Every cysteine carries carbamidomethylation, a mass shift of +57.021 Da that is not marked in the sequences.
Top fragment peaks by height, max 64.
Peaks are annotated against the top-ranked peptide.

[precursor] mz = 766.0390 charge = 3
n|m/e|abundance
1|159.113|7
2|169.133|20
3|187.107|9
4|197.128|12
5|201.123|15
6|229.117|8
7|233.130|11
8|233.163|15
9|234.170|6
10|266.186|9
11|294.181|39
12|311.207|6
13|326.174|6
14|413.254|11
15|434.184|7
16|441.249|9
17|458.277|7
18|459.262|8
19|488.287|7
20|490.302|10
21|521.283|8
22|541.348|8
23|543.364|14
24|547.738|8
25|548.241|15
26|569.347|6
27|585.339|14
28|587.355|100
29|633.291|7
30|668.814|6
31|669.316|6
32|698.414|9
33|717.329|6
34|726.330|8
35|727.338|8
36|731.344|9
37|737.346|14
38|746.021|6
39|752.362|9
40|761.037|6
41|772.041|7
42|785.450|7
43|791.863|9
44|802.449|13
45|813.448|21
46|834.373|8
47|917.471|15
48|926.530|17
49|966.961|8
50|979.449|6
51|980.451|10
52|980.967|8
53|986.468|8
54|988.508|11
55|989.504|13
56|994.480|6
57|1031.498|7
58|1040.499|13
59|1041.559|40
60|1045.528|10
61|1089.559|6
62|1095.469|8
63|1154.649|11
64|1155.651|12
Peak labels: {"y_2 +FK": 294.181, "y_3²⁺ +V": 197.128, "y_4 +P": 490.302, "y_5 +P": 587.355, "y_7 +SQ": 802.449, "y_8 +D": 917.471, "y_9 +A": 988.508, "y_10 +T": 1089.559, "b_2 +VS": 187.107, "b_5 +LER": 585.339, "b_6 +L": 698.414, "b_7 +D": 813.448, "b_8 +L": 926.530, "b_9²⁺ +D[+52.9115]": 547.738, "a_2": 159.113, "a_7": 785.450, "internal PPVF": 441.249, "y_9 iso1": 989.504}
Shortlist:
1. VSLERLDLDLTADSQPPVFK plus an iron(III) ion in place of three protons (+52.911 Da), site not determined (90%)
Source protein: Transcription intermediary factor 1-beta (TRIM28, Q13263)
Precursor neutral mass: 2295.095 Da

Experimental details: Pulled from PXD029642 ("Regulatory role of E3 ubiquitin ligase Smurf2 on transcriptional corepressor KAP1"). Derived from Homo sapiens. The sample: strain: HEK293T; material: cells; genotype: FLAG-KAP1 overexpression. enzyme=trypsin. Measured on Q Exactive (HCD).